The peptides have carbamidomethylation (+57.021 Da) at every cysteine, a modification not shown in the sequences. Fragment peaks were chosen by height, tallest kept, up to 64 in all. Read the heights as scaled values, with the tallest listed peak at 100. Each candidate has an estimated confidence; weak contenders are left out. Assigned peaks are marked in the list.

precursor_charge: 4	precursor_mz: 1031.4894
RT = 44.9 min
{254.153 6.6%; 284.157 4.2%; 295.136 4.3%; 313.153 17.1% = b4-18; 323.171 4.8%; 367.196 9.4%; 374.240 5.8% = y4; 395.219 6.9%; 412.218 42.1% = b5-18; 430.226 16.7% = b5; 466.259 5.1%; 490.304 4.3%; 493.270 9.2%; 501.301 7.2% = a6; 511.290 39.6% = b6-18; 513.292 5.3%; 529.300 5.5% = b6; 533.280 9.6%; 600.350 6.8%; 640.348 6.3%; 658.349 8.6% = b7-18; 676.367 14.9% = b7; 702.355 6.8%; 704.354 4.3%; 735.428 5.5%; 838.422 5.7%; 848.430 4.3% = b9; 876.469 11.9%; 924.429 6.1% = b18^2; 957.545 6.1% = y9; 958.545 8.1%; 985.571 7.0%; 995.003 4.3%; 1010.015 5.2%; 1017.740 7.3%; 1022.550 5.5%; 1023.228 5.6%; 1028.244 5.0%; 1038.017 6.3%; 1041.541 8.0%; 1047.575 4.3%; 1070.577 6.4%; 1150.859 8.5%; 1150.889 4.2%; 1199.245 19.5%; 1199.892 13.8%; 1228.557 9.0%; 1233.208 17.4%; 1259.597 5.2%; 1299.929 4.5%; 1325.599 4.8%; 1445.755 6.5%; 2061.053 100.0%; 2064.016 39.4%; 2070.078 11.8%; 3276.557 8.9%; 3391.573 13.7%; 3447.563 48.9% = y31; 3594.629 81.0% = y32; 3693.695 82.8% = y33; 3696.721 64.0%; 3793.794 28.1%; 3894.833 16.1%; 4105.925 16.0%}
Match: GTATVVFGDEGTNVQHAYFQCMHQGTDITPMELIGVAK - 60%
Neutral mass: 4121.928 Da

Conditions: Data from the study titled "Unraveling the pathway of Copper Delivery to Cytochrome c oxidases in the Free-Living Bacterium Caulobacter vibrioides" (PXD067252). organism=Caulobacter vibrioides NA1000. Conditions of this sample: strain: NA1000; material: whole cells. Digest: trypsin. The mass spectrometer used for acquisition was timsTOF Pro.